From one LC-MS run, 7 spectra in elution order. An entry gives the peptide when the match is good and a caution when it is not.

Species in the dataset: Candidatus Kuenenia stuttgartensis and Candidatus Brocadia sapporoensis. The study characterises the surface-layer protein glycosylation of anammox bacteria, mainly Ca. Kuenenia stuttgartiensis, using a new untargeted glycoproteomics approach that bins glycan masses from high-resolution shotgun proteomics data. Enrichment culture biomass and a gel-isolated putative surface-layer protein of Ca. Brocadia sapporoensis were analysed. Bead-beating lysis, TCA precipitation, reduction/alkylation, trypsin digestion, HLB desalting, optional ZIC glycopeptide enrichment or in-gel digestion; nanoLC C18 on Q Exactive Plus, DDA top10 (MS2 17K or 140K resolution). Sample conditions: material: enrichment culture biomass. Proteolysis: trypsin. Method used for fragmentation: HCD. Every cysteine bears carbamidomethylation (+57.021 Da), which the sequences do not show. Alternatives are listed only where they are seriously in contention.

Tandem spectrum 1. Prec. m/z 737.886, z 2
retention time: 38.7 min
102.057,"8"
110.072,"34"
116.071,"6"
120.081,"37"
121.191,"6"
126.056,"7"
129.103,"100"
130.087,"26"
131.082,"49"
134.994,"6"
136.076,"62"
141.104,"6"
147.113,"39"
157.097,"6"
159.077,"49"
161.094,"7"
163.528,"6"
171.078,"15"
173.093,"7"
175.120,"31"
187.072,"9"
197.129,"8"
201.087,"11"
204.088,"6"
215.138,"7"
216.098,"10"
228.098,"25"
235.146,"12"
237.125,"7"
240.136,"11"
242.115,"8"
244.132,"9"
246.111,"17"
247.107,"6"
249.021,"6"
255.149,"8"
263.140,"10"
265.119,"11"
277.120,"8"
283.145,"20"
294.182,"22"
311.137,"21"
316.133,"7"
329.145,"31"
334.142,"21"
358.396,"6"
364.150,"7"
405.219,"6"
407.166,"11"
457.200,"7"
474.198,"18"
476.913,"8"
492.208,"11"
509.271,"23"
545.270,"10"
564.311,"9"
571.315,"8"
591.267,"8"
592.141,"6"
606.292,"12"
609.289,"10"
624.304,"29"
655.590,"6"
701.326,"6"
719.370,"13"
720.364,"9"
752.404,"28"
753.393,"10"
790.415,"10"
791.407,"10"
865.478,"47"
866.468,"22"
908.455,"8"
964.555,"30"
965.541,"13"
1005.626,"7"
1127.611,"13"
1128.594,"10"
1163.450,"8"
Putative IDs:
- SASTYVIKDSQFK with an M+1 precursor, probability 99%
Explained peaks:
| m/z | ion |
|---|---|
| 120.08 | immonium F |
| 129.10 | y1-H2O+ |
| 130.09 | y1-NH3+ |
| 131.08 | a2+ |
| 136.08 | immonium Y |
| 147.11 | y1+ |
| 159.08 | b2+ |
| 216.10 | internal-SQ |
| 228.10 | b3-H2O+ |
| 235.15 | internal-YV-CO |
| 237.13 | internal-TY-CO |
| 244.13 | internal-KD |
| 246.11 | b3+ |
| 247.11 | internal-TY-H2O |
| 263.14 | internal-YV |
| 265.12 | internal-TY |
| 294.18 | y2+ |
| 329.15 | b4-H2O+ |
| 405.22 | y3-NH3+ |
| 492.21 | b5-H2O+ |
| 509.27 | y4+ |
| 564.31 | y9++ |
| 606.29 | y5-H2O+ |
| 609.29 | b6+ |
| 624.30 | y5+ |
| 752.40 | y6+ |
| 865.48 | y7+ |
| 964.56 | y8+ |
| 1127.61 | y9+ |

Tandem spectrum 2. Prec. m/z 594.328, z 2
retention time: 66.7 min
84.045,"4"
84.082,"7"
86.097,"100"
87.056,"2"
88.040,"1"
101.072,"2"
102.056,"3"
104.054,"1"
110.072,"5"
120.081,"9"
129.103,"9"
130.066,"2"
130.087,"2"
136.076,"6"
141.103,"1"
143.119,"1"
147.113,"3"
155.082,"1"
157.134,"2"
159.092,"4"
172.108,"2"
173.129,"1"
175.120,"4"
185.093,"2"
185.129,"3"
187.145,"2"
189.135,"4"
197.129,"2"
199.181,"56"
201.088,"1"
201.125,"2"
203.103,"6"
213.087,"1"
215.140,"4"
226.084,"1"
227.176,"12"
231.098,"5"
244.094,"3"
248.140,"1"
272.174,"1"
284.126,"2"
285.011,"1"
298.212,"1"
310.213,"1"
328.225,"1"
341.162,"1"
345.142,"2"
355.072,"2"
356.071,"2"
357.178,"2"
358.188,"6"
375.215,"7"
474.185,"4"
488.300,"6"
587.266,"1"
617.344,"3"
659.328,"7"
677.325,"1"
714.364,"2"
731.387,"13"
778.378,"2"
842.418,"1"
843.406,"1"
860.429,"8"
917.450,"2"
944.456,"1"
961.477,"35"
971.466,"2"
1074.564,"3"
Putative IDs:
- LITENEIWR(me), probability 90%
Explained peaks:
| m/z | ion |
|---|---|
| 84.05 | immonium E-H2O |
| 86.10 | immonium L/I |
| 87.06 | immonium N |
| 102.06 | immonium E |
| 159.09 | immonium W |
| 172.11 | y1-NH3+ |
| 187.15 | internal-IT-CO |
| 189.14 | y1+ |
| 197.13 | internal-IT-H2O |
| 199.18 | a2+ |
| 203.10 | internal-TE-CO |
| 213.09 | internal-TE-H2O |
| 215.14 | internal-IT |
| 226.08 | internal-EN-H2O |
| 227.18 | b2+ |
| 231.10 | internal-TE |
| 244.09 | internal-EN |
| 310.21 | b3-H2O+ |
| 328.23 | b3+ |
| 345.14 | internal-TEN |
| 357.18 | internal-NEI |
| 358.19 | y2-NH3+ |
| 375.22 | y2+ |
| 474.19 | internal-TENE |
| 488.30 | y3+ |
| 617.34 | y4+ |
| 714.36 | y5-NH3+ |
| 731.39 | y5+ |
| 842.42 | y6-H2O+ |
| 843.41 | y6-NH3+ |
| 860.43 | y6+ |
| 944.46 | y7-NH3+ |
| 961.48 | y7+ |
| 1074.56 | y8+ |

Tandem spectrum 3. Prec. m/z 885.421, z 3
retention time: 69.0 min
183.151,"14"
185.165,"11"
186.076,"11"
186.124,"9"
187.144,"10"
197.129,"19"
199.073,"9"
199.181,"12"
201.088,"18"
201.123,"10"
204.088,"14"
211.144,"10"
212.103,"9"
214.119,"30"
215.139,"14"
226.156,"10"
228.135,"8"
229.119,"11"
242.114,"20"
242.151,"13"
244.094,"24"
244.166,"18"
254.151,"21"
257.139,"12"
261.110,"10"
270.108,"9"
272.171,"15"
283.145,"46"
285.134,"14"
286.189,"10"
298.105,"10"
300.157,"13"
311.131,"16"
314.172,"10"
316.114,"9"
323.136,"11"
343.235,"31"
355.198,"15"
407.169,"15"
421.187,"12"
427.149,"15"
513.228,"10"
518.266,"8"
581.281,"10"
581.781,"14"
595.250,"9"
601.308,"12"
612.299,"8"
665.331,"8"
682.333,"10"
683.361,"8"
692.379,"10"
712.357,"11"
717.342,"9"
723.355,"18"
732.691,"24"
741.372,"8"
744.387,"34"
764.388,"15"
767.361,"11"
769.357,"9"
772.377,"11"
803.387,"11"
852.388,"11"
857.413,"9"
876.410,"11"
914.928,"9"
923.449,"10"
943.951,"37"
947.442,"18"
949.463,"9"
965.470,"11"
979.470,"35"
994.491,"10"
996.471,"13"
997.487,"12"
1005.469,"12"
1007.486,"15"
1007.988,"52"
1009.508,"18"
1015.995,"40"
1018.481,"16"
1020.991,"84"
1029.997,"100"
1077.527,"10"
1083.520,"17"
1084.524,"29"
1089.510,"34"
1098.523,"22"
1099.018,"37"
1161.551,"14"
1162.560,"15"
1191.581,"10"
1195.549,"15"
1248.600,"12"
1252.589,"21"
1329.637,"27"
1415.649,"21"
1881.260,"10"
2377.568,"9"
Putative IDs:
- VNMTDDRLTRPVEETEATHFYE with an M+1 precursor, probability 80%
Explained peaks:
| m/z | ion |
|---|---|
| 186.12 | a2+ |
| 214.12 | b2+ |
| 595.25 | y4+ |
| 764.39 | b13++ |
| 943.95 | b16++ |
| 979.47 | b17++ |
| 1020.99 | b18-H2O++ |
| 1030.00 | b18++ |
| 1089.51 | b19-H2O++ |
| 1098.52 | b19++ |
| 1099.02 | b19++ M+1 |

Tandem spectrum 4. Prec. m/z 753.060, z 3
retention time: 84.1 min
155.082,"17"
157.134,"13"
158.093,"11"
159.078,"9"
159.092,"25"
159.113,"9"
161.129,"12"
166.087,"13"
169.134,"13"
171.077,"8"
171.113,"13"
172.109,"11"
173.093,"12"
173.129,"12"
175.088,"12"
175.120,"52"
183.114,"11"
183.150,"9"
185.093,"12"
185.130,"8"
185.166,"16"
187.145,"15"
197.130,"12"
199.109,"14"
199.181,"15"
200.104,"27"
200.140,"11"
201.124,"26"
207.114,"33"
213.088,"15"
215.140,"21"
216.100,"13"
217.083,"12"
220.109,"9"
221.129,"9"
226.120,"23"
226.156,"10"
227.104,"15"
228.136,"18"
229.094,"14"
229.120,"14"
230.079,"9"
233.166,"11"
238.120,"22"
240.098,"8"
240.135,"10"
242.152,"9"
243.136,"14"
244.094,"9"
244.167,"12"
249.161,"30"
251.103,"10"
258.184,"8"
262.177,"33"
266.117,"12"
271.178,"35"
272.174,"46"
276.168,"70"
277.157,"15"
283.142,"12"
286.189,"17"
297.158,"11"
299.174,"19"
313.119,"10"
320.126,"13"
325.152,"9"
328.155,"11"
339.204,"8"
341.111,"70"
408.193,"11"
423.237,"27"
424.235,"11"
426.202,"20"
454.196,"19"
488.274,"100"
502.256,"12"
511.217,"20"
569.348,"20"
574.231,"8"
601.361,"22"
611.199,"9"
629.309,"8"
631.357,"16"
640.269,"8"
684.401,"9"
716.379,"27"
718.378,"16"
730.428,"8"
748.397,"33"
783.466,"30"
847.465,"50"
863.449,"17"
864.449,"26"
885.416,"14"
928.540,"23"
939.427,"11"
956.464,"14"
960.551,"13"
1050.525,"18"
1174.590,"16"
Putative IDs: none found

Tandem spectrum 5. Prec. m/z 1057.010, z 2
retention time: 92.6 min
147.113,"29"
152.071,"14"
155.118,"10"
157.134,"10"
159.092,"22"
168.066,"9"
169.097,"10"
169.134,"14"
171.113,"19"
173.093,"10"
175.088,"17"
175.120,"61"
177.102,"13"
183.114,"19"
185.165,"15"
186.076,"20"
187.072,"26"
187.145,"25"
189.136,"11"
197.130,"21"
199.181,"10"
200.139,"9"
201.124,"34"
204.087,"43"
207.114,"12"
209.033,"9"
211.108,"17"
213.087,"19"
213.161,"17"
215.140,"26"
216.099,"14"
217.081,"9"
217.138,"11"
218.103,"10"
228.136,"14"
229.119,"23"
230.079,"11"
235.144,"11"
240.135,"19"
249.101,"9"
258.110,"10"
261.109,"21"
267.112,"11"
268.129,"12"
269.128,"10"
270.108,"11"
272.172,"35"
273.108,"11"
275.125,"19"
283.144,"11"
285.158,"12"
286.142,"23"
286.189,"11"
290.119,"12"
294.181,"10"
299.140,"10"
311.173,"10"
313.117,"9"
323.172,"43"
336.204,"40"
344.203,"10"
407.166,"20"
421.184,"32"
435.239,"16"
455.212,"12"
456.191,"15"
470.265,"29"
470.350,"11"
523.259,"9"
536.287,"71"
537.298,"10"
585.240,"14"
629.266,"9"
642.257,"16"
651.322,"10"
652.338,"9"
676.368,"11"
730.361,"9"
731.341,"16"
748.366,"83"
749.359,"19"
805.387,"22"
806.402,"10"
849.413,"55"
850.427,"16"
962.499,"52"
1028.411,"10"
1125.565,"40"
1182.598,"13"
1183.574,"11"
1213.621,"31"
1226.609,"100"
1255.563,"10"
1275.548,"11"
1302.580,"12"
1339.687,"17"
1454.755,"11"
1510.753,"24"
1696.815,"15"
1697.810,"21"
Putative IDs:
- EVGMGEGNITYLTPDAEFR(me), probability 75%
- EVGMGEGNITYLTPDAE(me)FR, probability 10%
These differ only in where the modification sits.
Explained peaks for the first candidate:
| m/z | ion |
|---|---|
| 189.14 | y1+ |
| 201.12 | a2+ |
| 211.11 | b2-H2O+ |
| 229.12 | b2+ |
| 268.13 | b3-H2O+ |
| 285.16 | internal-GNI |
| 286.14 | b3+ |
| 336.20 | y2+ |
| 456.19 | b5-H2O+ |
| 536.29 | y4+ |
| 585.24 | b6-H2O+ |
| 642.26 | b7-H2O+ |
| 730.36 | y6-H2O+ |
| 731.34 | y6-NH3+ |
| 748.37 | y6+ |
| 849.41 | y7+ |
| 962.50 | y8+ |
| 1125.57 | y9+ |
| 1226.61 | y10+ |
| 1339.69 | y11+ |
| 1510.75 | y13+ |
| 1696.82 | y15+ |
| 1697.81 | y15+ M+1 |

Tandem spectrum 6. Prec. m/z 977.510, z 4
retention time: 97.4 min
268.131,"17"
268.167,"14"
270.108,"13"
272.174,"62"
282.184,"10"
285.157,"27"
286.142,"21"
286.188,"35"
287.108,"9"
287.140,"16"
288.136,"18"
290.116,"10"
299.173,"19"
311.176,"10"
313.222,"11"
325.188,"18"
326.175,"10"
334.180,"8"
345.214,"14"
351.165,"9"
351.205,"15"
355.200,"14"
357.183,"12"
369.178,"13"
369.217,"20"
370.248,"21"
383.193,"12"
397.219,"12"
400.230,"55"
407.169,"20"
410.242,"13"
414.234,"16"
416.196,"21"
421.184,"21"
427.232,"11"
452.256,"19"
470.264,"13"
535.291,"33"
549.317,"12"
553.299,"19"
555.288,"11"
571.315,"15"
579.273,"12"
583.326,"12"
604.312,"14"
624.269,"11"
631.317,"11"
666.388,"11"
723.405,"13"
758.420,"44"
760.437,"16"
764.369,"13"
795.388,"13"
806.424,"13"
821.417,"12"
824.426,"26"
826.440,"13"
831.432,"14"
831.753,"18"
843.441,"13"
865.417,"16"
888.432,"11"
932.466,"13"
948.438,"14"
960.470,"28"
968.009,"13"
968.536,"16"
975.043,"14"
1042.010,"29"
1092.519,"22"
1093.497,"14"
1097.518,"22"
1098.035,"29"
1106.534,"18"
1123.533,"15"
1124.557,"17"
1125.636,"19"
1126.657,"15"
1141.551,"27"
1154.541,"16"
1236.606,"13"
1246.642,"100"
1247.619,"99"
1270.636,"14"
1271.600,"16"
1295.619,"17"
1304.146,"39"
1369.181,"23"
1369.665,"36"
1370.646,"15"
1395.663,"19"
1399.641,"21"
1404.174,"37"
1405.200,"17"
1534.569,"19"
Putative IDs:
- ALTTTTIGLGGIAEDPLAQGIQQEKEFYSDKTEPQR with an M+1 precursor, probability 90%
Explained peaks:
| m/z | ion |
|---|---|
| 268.17 | b3-H2O+ |
| 285.16 | internal-GLGG |
| 299.17 | internal-QGI |
| 369.22 | b4-H2O+ |
| 400.23 | y3+ |
| 410.24 | internal-PLAQ |
| 427.23 | internal-QGIQ |
| 470.26 | b5-H2O+ |
| 571.32 | b6-H2O+ |
| 758.42 | y6+ |
| 764.37 | y12++ |
| 831.43 | y21+++ |
| 948.44 | y15-NH3++ |
| 960.47 | y8+ |
| 968.54 | b11-H2O+ |
| 1042.01 | y17++ |
| 1097.52 | y18-NH3++ |
| 1123.53 | y9+ |
| 1141.55 | y19++ |
| 1246.64 | y21++ |
| 1295.62 | y22-NH3++ |
| 1304.15 | y22++ |
| 1395.66 | y24-NH3++ |
| 1399.64 | y11+ |
| 1404.17 | y24++ |

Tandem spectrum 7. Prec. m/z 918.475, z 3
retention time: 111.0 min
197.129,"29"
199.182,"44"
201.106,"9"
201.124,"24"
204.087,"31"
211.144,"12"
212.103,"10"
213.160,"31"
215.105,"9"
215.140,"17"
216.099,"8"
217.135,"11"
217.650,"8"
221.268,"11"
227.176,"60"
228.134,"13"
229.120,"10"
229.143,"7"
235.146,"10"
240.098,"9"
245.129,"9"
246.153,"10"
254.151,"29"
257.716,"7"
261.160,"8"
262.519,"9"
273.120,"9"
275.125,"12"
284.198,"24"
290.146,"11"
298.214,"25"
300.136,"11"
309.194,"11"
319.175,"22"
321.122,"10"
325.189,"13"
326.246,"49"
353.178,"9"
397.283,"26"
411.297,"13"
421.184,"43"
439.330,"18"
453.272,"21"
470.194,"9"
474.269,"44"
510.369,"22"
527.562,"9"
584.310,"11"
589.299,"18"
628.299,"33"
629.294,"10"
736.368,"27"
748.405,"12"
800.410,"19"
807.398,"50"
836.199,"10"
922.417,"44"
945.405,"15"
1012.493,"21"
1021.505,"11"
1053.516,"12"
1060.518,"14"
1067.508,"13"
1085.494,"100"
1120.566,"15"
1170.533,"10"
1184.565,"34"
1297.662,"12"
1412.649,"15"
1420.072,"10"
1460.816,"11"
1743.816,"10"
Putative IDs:
- LIVLAPSSVQEMADLVYDAFDLADR with an M+2 precursor, probability 98%
Explained peaks:
| m/z | ion |
|---|---|
| 199.18 | a2+ |
| 213.16 | internal-IV |
| 227.18 | b2+ |
| 228.13 | internal-VQ |
| 229.12 | y4-NH3++ |
| 273.12 | y2-NH3+ |
| 284.20 | internal-VLA |
| 290.15 | y2+ |
| 326.25 | b3+ |
| 397.28 | internal-IVLA |
| 439.33 | b4+ |
| 474.27 | y4+ |
| 510.37 | b5+ |
| 589.30 | y5+ |
| 628.30 | internal-PSSVQE |
| 736.37 | y6+ |
| 807.40 | y7+ |
| 922.42 | y8+ |
| 1085.49 | y9+ |
| 1184.57 | y10+ |
| 1297.66 | y11+ |
| 1412.65 | y12+ |
| 1743.82 | y15+ |